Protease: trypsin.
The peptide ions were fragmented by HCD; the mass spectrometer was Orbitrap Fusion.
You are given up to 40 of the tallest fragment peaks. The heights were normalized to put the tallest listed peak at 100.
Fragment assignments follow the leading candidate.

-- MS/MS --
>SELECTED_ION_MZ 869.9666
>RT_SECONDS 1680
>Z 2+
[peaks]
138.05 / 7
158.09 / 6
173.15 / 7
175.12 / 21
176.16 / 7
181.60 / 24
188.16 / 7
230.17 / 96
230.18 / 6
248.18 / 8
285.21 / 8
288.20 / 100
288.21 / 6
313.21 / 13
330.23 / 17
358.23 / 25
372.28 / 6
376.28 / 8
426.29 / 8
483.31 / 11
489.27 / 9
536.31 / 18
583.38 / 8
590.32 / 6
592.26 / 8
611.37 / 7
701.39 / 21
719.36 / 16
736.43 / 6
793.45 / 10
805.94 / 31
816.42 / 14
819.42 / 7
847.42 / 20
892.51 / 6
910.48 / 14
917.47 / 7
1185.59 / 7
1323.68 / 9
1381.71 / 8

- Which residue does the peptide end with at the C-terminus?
  Lysine, i.e. K.

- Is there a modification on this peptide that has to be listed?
  Yes; a TMT 6/10/11-plex tag on the N-terminus, carbamidomethylation on C10 and a TMT 6/10/11-plex tag on K11.

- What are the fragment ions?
  y1 +K(+229.16) = 376.28, y2 +C(+57.02) = 536.31, y4 +SI = 736.43, y5 +G = 793.45, y6 +V = 892.51, y10 = 1381.71, b1 +(+229.16)-Q = 358.23, b2 +M = 489.27, b3 +T = 590.32, b4 +E = 719.36, b5 +Q = 847.42, a1 = 330.23, a5 = 819.42, tag ion = 230.17

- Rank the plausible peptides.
  (+229.16)-QMTEQVGSIC(+57.02)K(+229.16) - confident, 99%

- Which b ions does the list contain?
  b1, b2, b3, b4 and b5.

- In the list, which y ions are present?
  y1, y2, y4, y5, y6 and y10.

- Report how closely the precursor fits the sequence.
  The error is +1.6 ppm relative to the theoretical m/z of 869.9652.